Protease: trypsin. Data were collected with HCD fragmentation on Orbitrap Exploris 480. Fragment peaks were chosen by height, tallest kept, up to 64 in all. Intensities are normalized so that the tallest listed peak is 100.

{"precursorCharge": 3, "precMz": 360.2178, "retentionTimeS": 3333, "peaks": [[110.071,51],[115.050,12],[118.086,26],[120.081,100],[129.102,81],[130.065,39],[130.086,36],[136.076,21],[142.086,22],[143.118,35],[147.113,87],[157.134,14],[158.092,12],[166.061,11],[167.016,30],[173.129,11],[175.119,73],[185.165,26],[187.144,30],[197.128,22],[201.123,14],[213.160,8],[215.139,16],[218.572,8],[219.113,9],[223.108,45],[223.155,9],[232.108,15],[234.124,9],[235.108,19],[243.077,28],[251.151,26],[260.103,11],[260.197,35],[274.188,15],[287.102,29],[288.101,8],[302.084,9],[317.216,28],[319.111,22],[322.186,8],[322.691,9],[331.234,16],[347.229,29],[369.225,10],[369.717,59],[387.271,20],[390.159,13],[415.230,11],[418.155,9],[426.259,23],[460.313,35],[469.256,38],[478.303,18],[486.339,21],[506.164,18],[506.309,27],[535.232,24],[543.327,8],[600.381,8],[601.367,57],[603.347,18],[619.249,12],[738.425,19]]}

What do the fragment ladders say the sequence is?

Precursor m/z 360.2178 at 3+ works out to 1077.632 Da neutral mass.

y ions in order from the C-terminus, measured from water plus a proton (19.018):
y1 175.119: +156.101 = R
y2 274.188: +99.069 = V
y3 387.271: +113.083 = L/I
y4 486.339: +99.068 = V
y5 601.367: +115.028 = tentatively D
y6 738.425: +137.058 = H
From the last y ion to the intact peptide (MH+): 340.21 = residues not identified by this step

These steps get as far as <gap 340.21>H<gap 115.028>VLVR, leaving the gaps open. Each L may be isoleucine.

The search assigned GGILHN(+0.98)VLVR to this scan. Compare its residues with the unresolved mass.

GGIL accounts for the 340.21 gap (calc. 340.211).
N(+0.98) accounts for the 115.028 gap (calc. 115.027).
Whole peptide: calculated 1077.629 Da, measured 1077.632.

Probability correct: 0.99
Identified fragments: 110.071: H immonium, 115.050: b2, 158.092: y1-NH3, 175.119: y1, 274.188: y2, 369.717: y6++, 387.271: y3, 426.259: y7++, 486.339: y4, 601.367: y5, 738.425: y6